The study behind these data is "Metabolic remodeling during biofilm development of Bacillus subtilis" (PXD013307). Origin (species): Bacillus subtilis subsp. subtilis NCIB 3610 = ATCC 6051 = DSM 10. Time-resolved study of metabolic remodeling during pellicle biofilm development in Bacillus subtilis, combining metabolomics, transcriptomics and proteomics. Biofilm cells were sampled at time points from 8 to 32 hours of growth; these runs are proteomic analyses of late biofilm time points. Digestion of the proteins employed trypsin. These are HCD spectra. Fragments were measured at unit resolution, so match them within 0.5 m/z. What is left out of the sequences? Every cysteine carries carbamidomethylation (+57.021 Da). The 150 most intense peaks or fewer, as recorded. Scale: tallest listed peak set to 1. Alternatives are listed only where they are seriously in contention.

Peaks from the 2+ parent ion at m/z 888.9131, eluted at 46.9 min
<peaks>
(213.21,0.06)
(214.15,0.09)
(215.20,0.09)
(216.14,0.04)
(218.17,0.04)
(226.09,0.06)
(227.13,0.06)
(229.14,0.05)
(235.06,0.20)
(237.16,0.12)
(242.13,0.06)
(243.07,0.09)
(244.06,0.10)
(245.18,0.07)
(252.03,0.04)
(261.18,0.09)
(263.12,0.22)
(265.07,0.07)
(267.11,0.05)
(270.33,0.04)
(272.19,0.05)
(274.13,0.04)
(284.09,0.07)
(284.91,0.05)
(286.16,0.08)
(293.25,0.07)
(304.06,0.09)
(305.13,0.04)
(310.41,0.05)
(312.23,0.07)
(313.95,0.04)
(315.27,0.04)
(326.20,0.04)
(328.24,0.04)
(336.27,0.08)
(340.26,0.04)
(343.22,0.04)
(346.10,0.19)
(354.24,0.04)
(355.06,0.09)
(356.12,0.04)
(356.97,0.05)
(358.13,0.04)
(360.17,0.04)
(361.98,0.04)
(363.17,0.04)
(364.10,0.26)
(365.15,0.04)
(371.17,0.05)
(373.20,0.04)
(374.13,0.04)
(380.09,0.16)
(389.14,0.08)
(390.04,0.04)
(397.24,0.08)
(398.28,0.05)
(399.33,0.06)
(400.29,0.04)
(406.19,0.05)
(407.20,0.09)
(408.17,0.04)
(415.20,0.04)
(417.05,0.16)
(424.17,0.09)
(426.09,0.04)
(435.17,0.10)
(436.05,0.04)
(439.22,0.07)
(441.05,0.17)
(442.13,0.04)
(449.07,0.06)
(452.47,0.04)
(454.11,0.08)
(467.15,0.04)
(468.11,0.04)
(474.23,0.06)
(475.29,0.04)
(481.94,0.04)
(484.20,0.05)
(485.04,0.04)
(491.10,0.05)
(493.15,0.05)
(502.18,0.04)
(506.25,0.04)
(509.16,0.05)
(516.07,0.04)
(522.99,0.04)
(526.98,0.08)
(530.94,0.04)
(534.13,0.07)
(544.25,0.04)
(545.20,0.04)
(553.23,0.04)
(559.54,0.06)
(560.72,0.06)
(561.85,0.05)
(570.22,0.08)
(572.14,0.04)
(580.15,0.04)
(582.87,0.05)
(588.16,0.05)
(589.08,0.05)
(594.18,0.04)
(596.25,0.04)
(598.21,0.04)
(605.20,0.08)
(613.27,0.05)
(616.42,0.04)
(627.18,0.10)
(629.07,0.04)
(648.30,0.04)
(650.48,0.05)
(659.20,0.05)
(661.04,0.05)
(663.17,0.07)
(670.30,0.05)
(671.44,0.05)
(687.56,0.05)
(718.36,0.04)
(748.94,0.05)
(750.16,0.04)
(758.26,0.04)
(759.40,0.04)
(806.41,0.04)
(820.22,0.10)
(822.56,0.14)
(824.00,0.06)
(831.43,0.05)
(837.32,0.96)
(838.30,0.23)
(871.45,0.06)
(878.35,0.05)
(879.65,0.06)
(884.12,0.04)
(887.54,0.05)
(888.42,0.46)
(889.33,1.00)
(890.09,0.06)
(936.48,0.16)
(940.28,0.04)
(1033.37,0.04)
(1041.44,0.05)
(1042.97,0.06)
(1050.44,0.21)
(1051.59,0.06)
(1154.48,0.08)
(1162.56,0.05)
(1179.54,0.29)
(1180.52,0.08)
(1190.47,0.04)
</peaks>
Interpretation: MMTAYENVPLWHER
How sure: high
Modifications: none | Theoretical neutral mass: 1775.8123 Da | Error: -0.4 ppm | Share of listed intensity explained: 34% | Cleavages seen: 10 of 13 | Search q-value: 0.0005 | Protein: Adenylosuccinate lyase (purB, P12047) | Position in protein: 288-301 | Protein's organism: Bacillus subtilis | Observed mass: 1775.812 Da | Specificity: one end was not made by the enzyme | Residues the ladder does not order: P9-L10, E13-R14
Fragment annotation:
| m/z | ion |
|---|---|
| 837.32 | y6 |
| 1179.54 | y9 |
| 364.10 | b3 |
| 838.30 | y6 isotope |
| 263.12 | b2 |
| 1050.44 | y8 |
| 235.06 | a2 |
| 346.10 | b3-H2O |
| 441.05 | y3 |
| 936.48 | y7 |
| 417.05 | b4-H2O |
| 627.18 | y4 |
| 435.17 | b4 |
| 407.20 | a4 |
| 304.06 | y2 |
| 424.17 | y3-NH3 |
| 286.16 | y2-H2O |
| 570.22 | a5 |
| 1180.52 | y9 isotope |
| 1051.59 | y8 isotope |
| 580.15 | b5-H2O |
| 940.28 | b8 |
| 598.21 | b5 |
| 442.13 | y3 isotope |
| 365.15 | b3 isotope |
| 436.05 | b4 isotope |